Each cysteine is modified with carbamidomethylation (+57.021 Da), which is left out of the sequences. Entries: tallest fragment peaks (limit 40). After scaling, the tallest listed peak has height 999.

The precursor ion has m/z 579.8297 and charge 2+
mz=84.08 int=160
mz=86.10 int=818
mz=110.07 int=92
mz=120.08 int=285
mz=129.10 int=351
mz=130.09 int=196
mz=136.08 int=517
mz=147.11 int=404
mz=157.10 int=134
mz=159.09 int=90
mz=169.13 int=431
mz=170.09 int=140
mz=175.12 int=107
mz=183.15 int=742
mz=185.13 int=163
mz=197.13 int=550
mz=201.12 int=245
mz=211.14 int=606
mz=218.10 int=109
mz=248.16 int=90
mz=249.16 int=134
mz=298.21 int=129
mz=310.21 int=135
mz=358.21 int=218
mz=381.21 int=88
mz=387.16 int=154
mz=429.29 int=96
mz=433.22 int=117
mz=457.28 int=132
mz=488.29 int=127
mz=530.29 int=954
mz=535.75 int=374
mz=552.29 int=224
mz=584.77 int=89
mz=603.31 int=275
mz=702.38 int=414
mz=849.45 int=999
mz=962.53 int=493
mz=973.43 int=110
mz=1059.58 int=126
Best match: VPLFVDQNVK
Estimated probability: 99%
Elemental formula: C54H87N13O15; Mass error: +0.3 ppm; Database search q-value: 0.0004; Protein: Glycoside hydrolase family 31 (PSYICH_LOCUS4516, A0A9P0CPN3); Taxon: Psylliodes chrysocephalus; Observed mass: 1157.645 Da
Fragment matches: 84.08 (imm K-NH3); 86.10 (imm L/I); 120.08 (imm F); 129.10 (y1-H2O); 130.09 (y1-NH3); 147.11 (y1); 169.13 (a2); 183.15 (internal PL-CO); 197.13 (b2); 211.14 (internal PL); 310.21 (b3); 358.21 (internal PLF); 429.29 (a4); 457.28 (b4); 488.29 (y4); 530.29 (y9++); 603.31 (y5); 702.38 (y6); 849.45 (y7); 962.53 (y8); 1059.58 (y9)

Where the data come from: Source species: Psylliodes chrysocephalus. The sample: material: whole body, adult females (pool of 4). Digestion of the proteins employed trypsin. MS/MS on Q Exactive, fragmentation by HCD.